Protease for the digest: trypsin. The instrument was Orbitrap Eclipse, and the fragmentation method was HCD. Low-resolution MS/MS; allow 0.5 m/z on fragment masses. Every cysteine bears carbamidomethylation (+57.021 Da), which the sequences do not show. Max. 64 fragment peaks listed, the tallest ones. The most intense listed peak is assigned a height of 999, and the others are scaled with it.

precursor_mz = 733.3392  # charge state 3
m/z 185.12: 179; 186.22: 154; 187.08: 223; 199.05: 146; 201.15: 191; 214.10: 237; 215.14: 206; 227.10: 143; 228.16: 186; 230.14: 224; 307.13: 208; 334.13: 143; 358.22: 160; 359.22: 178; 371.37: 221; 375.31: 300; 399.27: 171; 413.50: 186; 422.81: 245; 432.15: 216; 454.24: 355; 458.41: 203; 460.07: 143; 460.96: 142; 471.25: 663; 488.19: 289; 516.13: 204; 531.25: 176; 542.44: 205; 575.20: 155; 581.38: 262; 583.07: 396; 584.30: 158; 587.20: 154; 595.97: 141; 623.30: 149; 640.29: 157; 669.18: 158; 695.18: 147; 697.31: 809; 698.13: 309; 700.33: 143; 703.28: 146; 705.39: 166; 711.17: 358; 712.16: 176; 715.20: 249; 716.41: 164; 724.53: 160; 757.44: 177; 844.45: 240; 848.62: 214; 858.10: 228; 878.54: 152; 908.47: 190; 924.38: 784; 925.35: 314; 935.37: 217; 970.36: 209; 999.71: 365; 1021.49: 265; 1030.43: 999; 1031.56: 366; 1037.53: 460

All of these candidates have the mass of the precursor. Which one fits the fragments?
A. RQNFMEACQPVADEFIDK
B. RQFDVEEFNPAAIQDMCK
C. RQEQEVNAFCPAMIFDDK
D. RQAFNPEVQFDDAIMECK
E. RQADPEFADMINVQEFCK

Choice E, RQADPEFADMINVQEFCK. Matched b and y ion counts: 8 for A, 6 for B, 3 for C, 5 for D and 16 for E.

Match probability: 99%
Fragment matches: 307.13: y_2, 422.81: b_7(2+), 454.24: y_3, 458.41: b_8(2+), 471.25: b_4, 581.38: b_10(2+), 583.07: y_4, 697.31: b_6, 698.13: b_6 13C, 711.17: y_5, 712.16: y_5 13C, 844.45: b_7, 924.38: y_7, 925.35: y_7 13C, 1021.49: y_17(2+), 1030.43: b_9, 1031.56: b_9 13C, 1037.53: y_8